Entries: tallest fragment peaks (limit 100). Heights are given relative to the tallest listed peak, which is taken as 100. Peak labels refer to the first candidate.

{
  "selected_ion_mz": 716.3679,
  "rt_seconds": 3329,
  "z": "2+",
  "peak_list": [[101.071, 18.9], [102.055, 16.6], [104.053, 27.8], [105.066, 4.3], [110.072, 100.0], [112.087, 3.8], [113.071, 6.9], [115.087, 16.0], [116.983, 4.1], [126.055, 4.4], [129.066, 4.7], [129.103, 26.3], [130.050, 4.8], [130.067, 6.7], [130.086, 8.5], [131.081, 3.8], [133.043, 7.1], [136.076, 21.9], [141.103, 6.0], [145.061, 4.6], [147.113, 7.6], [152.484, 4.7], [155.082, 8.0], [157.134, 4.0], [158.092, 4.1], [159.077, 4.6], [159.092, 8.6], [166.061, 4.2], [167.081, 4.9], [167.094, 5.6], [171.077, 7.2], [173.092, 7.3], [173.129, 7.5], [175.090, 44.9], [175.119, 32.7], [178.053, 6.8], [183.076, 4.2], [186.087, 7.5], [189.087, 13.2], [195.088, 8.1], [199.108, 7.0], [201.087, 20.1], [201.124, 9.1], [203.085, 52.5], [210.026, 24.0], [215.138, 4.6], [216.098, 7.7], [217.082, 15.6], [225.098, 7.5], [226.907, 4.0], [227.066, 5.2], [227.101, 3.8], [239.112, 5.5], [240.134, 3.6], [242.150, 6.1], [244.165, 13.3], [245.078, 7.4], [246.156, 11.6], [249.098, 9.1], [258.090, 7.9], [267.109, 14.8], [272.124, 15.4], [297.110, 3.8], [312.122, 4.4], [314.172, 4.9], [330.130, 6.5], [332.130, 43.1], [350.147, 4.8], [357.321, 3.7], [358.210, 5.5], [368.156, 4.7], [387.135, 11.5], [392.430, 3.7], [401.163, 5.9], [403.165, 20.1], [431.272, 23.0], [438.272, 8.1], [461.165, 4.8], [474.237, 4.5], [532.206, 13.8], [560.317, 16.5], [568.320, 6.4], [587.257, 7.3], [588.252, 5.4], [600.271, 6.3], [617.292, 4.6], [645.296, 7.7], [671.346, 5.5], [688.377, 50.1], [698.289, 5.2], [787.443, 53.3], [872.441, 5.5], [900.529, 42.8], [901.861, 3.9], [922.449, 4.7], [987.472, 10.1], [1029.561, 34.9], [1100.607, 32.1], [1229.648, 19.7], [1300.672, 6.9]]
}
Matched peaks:
- imm. Q, 101.071
- imm. E, 102.055
- imm. M, 104.053
- imm. R-NH3, 112.087
- y1-NH3, 158.092
- internal AE-CO, 173.092
- a2, 175.090
- y1, 175.119
- internal AE-H2O, 183.076
- internal AE, 201.087
- b2, 203.085
- y2, 246.156
- internal AEA, 272.124
- internal AEL, 314.172
- internal EAE, 330.130
- b3, 332.130
- b4, 403.165
- y4, 431.272
- b5, 532.206
- y5, 560.317
- a6, 617.292
- b6, 645.296
- y6-NH3, 671.346
- y6, 688.377
- y7, 787.443
- y8, 900.529
- y9, 1029.561
- y10, 1100.607
- y11, 1229.648
- y12, 1300.672
Candidates, best first:
1. MAEAELVQEGKAR, probability 99%
PTMs: none; Bond coverage: 11 of 12; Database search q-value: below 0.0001; Source protein: Caspase-14 (CASP14, P31944); Residues: 213-225; Organism: Homo sapiens

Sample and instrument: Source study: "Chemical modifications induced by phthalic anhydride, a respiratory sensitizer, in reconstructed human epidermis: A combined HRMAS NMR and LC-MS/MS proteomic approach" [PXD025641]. Derived from Homo sapiens. Sample details: material: reconstructed human epidermis; treatment: phthalic anhydride (13C). Enzyme used for proteolysis: trypsin. What were the spectra measured on? Q Exactive HF.